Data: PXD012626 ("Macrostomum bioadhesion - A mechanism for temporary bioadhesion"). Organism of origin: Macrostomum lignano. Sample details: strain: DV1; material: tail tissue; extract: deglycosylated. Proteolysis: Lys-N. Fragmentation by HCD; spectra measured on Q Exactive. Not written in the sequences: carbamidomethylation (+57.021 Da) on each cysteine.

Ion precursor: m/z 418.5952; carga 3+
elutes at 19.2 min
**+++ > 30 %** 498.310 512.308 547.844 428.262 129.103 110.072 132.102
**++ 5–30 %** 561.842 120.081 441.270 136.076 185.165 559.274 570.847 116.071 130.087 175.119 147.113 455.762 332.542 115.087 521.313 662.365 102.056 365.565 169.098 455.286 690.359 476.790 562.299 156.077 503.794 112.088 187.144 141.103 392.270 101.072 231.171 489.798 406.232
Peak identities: y1 +L (132.102), y2 +V (231.171), y9^2 (521.313), y10^2 +V (570.847), b7^2 (428.262), b8^2 +P (476.790), b9^2 +A (512.308), b10^2 +V (561.842), b9-NH3^2 (503.794), a2 (185.165), imm R-NH3 (112.088)
Top candidate: IVKRSRDPAVL - 99%
PTMs: none
Matched intensity: 36%
Bond coverage: 6 of 10
Specificity: one end was not made by the enzyme